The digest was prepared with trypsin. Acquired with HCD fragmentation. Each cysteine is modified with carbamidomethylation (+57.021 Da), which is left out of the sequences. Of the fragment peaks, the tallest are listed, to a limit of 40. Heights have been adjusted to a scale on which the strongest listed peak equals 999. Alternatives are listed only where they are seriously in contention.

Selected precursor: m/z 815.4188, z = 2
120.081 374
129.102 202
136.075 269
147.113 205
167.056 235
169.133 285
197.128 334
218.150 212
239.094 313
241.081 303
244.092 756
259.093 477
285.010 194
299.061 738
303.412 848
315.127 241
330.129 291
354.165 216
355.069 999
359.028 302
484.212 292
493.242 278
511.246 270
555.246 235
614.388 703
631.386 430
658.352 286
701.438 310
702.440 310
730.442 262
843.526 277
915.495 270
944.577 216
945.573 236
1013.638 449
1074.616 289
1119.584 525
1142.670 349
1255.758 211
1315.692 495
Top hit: DQAPVGFWDPLGLSK (90%)
Mods: none | Formula: C76H112N18O22 | Monoisotopic mass: 1628.8199 Da | Mass error: +2.0 ppm | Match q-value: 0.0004 | Precursor neutral mass: 1628.823 Da | Specificity: one end was not made by the enzyme | Residues whose order the peaks leave open: D1-Q2, P4-V5, G6-F7, W8-D9, P10-S14
Annotation: y1+ 147.113, y6+ 614.388, y8+ 915.495, y10+ 1119.584, y12+ 1315.692, y12++ 658.352, b2+ 244.092, b3+ 315.127, b5+ 511.246, y1-H2O+ 129.102, b5-H2O+ 493.242, Imm-F 120.081